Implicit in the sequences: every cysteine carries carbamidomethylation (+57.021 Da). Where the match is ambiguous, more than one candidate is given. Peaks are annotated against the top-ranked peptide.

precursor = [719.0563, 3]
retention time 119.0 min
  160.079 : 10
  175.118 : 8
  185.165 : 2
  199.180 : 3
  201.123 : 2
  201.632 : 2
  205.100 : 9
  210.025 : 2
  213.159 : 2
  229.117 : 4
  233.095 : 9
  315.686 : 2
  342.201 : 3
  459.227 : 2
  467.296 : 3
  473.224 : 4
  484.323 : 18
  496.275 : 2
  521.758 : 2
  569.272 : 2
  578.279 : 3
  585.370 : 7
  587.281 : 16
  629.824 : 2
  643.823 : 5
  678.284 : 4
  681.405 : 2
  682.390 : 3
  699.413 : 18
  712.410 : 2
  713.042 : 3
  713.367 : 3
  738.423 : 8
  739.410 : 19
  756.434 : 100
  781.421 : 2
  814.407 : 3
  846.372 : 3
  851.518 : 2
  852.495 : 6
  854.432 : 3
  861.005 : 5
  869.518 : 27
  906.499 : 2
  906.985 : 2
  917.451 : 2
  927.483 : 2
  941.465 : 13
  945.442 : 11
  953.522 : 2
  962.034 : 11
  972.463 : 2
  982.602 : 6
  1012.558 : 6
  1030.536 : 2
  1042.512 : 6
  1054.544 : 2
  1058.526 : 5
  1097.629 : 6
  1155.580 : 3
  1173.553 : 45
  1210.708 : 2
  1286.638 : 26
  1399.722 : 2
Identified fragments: y1 +R = 175.12, y4 +PLV = 484.32, y5 +T = 585.37, y6 +N = 699.41, y7 +G = 756.43, y8 +I = 869.52, y9 +L = 982.60, y10 +D = 1097.63, y11 +L = 1210.71, y16++ = 861.01, y18++ +SD = 962.03, y19++ +T = 1012.56, b2 +MT = 233.10, b6 = 678.28, b8 +PA = 846.37, b9 +V = 945.44, b9++ = 473.22, b10 +L = 1058.53, b11 +D = 1173.55, b11++ = 587.28, b12 +L = 1286.64, b12++ = 643.82, b13 +I = 1399.72, y4-NH3 = 467.30, y6-H2O = 681.41, y6-NH3 = 682.39, y7-H2O = 738.42, y7-NH3 = 739.41, y8-NH3 = 852.50, y18-NH3++ = 953.52, b11-H2O++ = 578.28, a2 = 205.10, a9 = 917.45, a10 = 1030.54, VL-CO internal = 185.17, LD-CO internal = 201.12, VL internal = 213.16, LD internal = 229.12, LDL internal = 342.20, PAVLD internal = 496.28
Proposed sequence: MTSDSRPAVLDLIGNTPLVR
Confidence: 99%
Mods: none; Elemental formula: C92H159N27O30S; Monoisotopic mass: 2154.1467 Da; Error: +0.2 ppm; Explained intensity: 85%; Bonds covered: 14 of 19; Source protein: Cysteine synthase B (PA0399, Q9I6A1); Taxon: Pseudomonas aeruginosa; Residues the ladder does not order: S3-D4, S5-R6, P7-A8, P17-V19

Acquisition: The sample was prepared from Pseudomonas aeruginosa PAO1. Enzyme: trypsin. Instrument: Q Exactive.